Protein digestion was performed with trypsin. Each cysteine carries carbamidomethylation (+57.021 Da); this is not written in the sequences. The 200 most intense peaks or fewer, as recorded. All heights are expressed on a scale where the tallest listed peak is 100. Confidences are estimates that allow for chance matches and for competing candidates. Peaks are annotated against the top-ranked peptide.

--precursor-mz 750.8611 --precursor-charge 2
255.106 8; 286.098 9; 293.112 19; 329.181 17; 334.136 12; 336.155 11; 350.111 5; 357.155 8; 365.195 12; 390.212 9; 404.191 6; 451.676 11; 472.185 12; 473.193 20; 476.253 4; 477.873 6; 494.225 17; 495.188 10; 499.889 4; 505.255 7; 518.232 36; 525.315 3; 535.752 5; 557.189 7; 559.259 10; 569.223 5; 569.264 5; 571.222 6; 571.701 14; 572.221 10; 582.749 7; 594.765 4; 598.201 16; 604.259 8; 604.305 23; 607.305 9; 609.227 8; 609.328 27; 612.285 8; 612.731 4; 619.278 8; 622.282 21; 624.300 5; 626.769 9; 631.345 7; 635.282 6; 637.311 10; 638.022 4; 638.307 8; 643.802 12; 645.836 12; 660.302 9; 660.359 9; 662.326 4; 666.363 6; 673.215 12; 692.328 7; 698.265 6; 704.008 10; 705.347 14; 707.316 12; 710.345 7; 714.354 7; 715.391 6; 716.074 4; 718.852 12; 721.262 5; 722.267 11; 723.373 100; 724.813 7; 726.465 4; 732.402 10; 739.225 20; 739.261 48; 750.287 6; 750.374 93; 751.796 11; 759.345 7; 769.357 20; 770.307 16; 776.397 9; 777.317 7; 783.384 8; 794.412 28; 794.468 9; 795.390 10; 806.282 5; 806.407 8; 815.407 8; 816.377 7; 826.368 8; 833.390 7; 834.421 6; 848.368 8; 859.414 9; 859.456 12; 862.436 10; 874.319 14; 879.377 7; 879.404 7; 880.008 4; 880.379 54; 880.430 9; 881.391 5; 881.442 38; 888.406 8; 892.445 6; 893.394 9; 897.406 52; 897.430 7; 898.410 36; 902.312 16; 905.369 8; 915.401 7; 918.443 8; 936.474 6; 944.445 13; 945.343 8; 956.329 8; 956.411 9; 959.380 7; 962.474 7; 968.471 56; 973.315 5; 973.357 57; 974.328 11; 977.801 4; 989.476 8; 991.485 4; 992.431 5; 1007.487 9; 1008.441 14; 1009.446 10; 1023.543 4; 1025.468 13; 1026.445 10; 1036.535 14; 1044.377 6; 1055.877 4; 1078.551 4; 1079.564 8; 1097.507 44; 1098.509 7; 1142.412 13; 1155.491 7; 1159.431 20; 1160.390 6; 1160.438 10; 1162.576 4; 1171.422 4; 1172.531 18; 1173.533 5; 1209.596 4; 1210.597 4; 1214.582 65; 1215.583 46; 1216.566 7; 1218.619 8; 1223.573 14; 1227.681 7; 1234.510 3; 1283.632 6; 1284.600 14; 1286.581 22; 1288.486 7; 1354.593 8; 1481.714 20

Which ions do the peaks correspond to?
329.181  b3
476.253  b4
494.225  y4
604.305  b5
622.282  y5
635.282  y10-NH3²⁺
643.802  y10²⁺
705.347  y6-CH4SO
714.354  b6-H2O
718.852  prec-CH4SO²⁺
769.357  y6
879.404  y7-H2O
880.379  y7-NH3
897.406  y7
898.410  y7+i
989.476  b8-H2O
1007.487  b8
1008.441  y8-NH3
1009.446  y8-NH3+i
1025.468  y8
1155.491  y9-NH3
1172.531  y9
1173.533  y9+i
1286.581  y10
1354.593  b11

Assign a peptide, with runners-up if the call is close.
1) TINFQQFQEAM(+15.99)K	0.99